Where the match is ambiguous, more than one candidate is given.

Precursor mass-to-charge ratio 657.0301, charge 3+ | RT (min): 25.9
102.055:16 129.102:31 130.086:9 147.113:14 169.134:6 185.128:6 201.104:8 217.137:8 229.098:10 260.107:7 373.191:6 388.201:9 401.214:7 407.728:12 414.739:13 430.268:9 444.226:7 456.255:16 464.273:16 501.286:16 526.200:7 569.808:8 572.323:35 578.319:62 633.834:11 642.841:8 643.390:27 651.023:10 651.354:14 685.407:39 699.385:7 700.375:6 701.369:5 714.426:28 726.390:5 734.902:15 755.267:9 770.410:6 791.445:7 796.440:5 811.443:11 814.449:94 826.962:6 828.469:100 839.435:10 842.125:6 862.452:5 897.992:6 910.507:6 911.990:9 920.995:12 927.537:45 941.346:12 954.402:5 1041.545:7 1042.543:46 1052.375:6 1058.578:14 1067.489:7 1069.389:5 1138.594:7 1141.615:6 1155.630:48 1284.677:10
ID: KGMALAIEPMVNAGRPSVK
Certainty: very high
Mods: none
Calculated mass: 1968.0649 Da
Protein match: Methionine aminopeptidase (map, B2UQN2)
Location: 197-215
Taxon: Akkermansia muciniphila
Measured neutral mass: 1968.068 Da
Labelled peaks: 102.055 [imm(E)], 129.102 [y1-H2O], 130.086 [y1-NH3], 147.113 [y1], 185.128 [AL internal], 260.107 [GMA internal], 373.191 [GMAL internal], 388.201 [b4], 407.728 [b8^2], 414.739 [y8^2], 430.268 [y4], 456.255 [b9^2], 464.273 [y9^2], 501.286 [b5], 569.808 [y11-NH3^2], 572.323 [b6], 578.319 [y11^2], 633.834 [y12-H2O^2], 642.841 [y12^2], 643.390 [y6], 651.023 [precursor-H2O^3], 651.354 [precursor-NH3^3], 685.407 [b7], 699.385 [y13^2], 714.426 [y7], 726.390 [y14-NH3^2], 734.902 [y14^2], 770.410 [b15^2], 791.445 [y15^2], 796.440 [b8-H2O], 811.443 [y8-NH3], 814.449 [b8], 826.962 [y16^2], 828.469 [y8], 862.452 [b17^2], 910.507 [y9-NH3], 911.990 [b18^2], 920.995 [y18^2], 927.537 [y9], 1041.545 [y10-NH3], 1042.543 [b10], 1058.578 [y10], 1138.594 [y11-NH3], 1141.615 [b11], 1155.630 [y11], 1284.677 [y12]

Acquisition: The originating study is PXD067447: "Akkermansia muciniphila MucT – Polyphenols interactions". Sample species: Akkermansia muciniphila ATCC BAA-835. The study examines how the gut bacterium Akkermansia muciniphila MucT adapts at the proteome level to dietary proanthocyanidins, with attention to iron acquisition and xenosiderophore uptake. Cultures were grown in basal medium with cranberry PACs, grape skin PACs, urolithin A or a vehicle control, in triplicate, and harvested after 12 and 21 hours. The sample: strain: MucT (ATCC BAA-835); material: cells; medium: basal medium; treatment: vehicle control; time: 12 h. Proteins were cut into peptides with trypsin. Acquisition: HCD on Orbitrap Exploris 480.